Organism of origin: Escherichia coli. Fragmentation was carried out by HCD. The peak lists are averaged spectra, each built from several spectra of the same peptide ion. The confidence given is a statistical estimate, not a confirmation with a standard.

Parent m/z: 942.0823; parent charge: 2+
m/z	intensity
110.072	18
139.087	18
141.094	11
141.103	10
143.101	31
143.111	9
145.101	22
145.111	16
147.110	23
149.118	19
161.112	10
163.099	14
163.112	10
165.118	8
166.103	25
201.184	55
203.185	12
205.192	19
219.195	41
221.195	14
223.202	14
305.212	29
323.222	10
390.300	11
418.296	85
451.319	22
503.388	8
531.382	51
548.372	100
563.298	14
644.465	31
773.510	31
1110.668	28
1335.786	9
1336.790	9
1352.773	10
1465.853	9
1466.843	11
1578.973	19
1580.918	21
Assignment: (itraq8)-LLIEPTGLGHPK(itraq8)
Probability correct: 99%
Matched intensity: 53%
Bond coverage: 6 of 11
Protein match: Zinc chaperone YeiR (yeiR, P33030)
Organism: Escherichia coli
Residues whose order the peaks leave open: P5-H10
Matched peaks: 548.372 y2 | 418.296 b1 | 531.382 b2 | 644.465 b3 | 773.510 b4 | 305.212 whole tag | 1110.668 y8 | 451.319 y1 | 110.072 H immonium | 563.298 int PTGLGH | 390.300 a1 | 1466.843 y11 M+1 | 1352.773 y10 | 1465.853 y11 | 1336.790 b10 M+1 | 1335.786 b10 | 503.388 a2